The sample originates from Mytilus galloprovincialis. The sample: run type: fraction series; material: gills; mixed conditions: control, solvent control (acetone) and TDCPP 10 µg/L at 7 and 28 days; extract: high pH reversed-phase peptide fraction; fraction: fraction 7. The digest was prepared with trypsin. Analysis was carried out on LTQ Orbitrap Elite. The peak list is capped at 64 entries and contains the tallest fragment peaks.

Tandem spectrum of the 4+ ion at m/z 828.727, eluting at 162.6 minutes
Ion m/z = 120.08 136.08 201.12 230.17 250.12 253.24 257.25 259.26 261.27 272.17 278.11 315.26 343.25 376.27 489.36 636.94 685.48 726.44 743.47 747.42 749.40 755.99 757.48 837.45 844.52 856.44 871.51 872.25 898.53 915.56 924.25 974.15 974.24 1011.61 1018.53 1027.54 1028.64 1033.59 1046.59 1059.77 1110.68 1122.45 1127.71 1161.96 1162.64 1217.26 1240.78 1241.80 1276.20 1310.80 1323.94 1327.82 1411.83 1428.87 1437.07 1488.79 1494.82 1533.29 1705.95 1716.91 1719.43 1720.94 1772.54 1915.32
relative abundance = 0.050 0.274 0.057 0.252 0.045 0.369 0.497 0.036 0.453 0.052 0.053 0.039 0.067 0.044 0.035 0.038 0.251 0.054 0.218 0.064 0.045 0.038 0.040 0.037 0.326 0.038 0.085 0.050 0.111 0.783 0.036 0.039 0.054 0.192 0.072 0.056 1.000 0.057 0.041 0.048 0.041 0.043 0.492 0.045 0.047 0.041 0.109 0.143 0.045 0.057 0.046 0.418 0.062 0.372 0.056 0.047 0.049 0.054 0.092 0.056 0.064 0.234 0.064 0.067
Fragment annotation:
1028.64,y8
915.56,y7
1127.71,y9
1327.82,y11
1428.87,y12
844.52,y6
136.08,immonium Y
230.17,whole tag
1720.94,b11
743.47,y5
1011.61,y8-NH3
898.53,y7-NH3
1240.78,y10
1705.95,y14
343.25,b1
747.42,b9(2+)
1411.83,y12-NH3
201.12,internal SL
1310.80,y11-NH3
1027.54,b14-H2O(2+)
726.44,y5-NH3
278.11,internal NY
272.17,y2
120.08,immonium F
1276.20,b19-H2O(2+)
749.40,internal K[+229.1629]FED
250.12,internal NY-CO
1046.59,b23(3+)
1110.68,y9-NH3
315.26,a1
First choice: [+229.1629]-IVK[+229.1629]FEDESSLNYTSLVIATGGK[+229.1629]PR (secure)
Formula: C141[13C]12H250N33[15N]3O44 | Matched intensity: 65% | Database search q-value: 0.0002 | Precursor neutral mass: 3310.879 Da | Stretches of unproven order: V2-S9, G20-K22